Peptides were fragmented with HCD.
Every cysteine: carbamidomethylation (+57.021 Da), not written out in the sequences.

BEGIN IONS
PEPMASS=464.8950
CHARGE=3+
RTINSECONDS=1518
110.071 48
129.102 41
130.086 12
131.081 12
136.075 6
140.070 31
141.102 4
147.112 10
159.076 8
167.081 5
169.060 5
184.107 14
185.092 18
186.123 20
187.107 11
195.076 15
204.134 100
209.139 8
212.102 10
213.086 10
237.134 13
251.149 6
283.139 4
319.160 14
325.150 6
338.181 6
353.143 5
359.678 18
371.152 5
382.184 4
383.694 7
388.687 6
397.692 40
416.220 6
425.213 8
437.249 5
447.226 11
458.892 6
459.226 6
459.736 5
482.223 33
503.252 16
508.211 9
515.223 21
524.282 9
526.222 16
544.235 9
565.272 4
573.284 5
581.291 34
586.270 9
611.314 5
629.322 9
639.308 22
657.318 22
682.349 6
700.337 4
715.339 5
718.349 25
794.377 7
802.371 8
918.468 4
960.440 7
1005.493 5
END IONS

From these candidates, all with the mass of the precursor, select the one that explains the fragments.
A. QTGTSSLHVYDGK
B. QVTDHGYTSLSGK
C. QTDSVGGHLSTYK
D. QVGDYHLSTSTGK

Final answer: A, QTGTSSLHVYDGK. In terms of matched b and y ions, the counts are 12 for A, 2 for B, 1 for C and 2 for D.

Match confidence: 99%
Peak annotations: 110.071 imm(H) | 129.102 y1-H2O+ | 130.086 y1-NH3+ | 131.081 internal-TG-CO | 136.075 imm(Y) | 147.112 y1+ | 159.076 internal-TG | 186.123 y2-H2O+ | 187.107 y2-NH3+ | 204.134 y2+ | 209.139 internal-HV-CO | 212.102 b2-H2O+ | 213.086 b2-NH3+ | 237.134 internal-HV | 251.149 internal-LH | 319.160 y3+ | 338.181 internal-SLH | 359.678 y6++ | 371.152 b4-NH3+ | 397.692 b8-H2O++ | 416.220 y7++ | 425.213 internal-SSLH | 437.249 internal-SLHV | 447.226 b9-H2O++ | 458.892 precursor-H2O+++ | 459.226 precursor-H2O+++ isotope | 459.736 y8++ | 482.223 y4+ | 503.252 y9++ | 515.223 internal-HVYD | 544.235 b6-H2O+ | 573.284 y11-H2O++ | 581.291 y5+ | 586.270 b11-H2O++ | 657.318 b7-H2O+ | 700.337 y6-H2O+ | 718.349 y6+ | 794.377 b8-H2O+ | 918.468 y8+ | 1005.493 y9+